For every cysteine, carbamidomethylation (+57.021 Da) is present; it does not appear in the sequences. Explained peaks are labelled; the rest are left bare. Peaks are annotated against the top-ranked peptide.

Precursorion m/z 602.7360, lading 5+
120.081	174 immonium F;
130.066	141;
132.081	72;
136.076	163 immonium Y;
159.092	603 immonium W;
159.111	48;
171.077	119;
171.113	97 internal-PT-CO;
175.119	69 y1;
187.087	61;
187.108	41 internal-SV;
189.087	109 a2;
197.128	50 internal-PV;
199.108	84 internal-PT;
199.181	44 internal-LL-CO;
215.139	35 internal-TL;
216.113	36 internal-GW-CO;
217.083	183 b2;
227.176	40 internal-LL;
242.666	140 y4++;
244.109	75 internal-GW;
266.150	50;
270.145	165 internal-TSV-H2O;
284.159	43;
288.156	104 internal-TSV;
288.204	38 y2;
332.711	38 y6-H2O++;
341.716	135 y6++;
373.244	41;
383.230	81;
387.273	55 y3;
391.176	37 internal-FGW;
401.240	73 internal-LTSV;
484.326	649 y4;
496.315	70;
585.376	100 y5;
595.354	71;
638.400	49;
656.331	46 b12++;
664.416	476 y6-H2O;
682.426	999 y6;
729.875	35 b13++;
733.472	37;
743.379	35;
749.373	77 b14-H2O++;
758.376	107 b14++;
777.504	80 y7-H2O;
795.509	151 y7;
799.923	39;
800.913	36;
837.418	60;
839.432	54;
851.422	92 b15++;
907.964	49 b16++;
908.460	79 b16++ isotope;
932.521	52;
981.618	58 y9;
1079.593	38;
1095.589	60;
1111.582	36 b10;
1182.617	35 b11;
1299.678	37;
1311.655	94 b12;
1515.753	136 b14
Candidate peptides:
- TDYGPLLHTLAEFGWLLTSVLPTPVLR (0.99)
Chemical formula: C143H221N33O38
Share of listed intensity explained: 82%
Bond coverage: 16 of 26
Protein match: Raftlin-2 (RFTN2, Q52LD8)
Precursor neutral mass: 3008.644 Da
Stretches of unproven order: T1-D2, Y3-L10, L17-T18, S19-V20

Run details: The sample is from Homo sapiens. Proteins were digested with trypsin. Tandem mass spectra were obtained by HCD.